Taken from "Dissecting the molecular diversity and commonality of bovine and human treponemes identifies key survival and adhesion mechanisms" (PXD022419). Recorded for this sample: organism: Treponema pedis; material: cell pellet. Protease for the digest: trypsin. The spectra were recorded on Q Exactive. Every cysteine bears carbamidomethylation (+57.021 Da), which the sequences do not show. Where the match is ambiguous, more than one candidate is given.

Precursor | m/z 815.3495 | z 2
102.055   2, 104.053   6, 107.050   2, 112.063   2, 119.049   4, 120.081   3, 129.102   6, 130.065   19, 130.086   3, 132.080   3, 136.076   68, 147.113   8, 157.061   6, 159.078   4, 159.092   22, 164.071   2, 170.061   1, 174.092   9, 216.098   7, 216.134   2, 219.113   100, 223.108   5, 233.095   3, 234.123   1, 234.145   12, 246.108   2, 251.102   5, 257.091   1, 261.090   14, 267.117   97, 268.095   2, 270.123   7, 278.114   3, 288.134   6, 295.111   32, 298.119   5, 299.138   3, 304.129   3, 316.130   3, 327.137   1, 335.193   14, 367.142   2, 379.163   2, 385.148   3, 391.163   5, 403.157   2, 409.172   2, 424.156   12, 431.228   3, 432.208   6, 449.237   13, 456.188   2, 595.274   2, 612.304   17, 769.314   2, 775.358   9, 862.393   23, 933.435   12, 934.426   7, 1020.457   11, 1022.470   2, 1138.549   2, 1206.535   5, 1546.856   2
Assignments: [(147.11, "y1+"), (234.15, "y2+"), (335.19, "y3+"), (449.24, "y4+"), (612.30, "y5+"), (775.36, "y6+"), (862.39, "y7+"), (933.44, "y8+"), (1020.46, "y9+"), (1206.54, "y10+"), (295.11, "b2+"), (424.16, "b3+"), (129.10, "y1-H2O+"), (130.09, "y1-NH3+"), (216.13, "y2-H2O+"), (431.23, "y4-H2O+"), (432.21, "y4-NH3+"), (595.27, "y5-NH3+"), (267.12, "a2+"), (159.08, "internal SA"), (216.10, "internal NT"), (223.11, "internal SY-CO"), (233.10, "internal ME-CO"), (246.11, "internal SAS"), (251.10, "internal SY"), (261.09, "internal ME"), (278.11, "internal YN"), (288.13, "internal EW-CO"), (298.12, "internal EW-H2O"), (299.14, "internal YY-CO"), (316.13, "internal EW"), (327.14, "internal YY"), (379.16, "internal YNT"), (409.17, "internal SASY"), (102.06, "imm. E"), (104.05, "imm. M"), (136.08, "imm. Y"), (159.09, "imm. W")]
Best hit: YMEWSASYYNTSK (very high)
Modified residues: none; Precursor mass error: +1.7 ppm; Cleavages seen: 11 of 12; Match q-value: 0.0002; Protein: Phosphatase/nucleotidase (TPE_0660, S6A320); Location: 463-475; Neutral mass: 1628.684 Da; Order not fixed by the main ion series: Y1-M2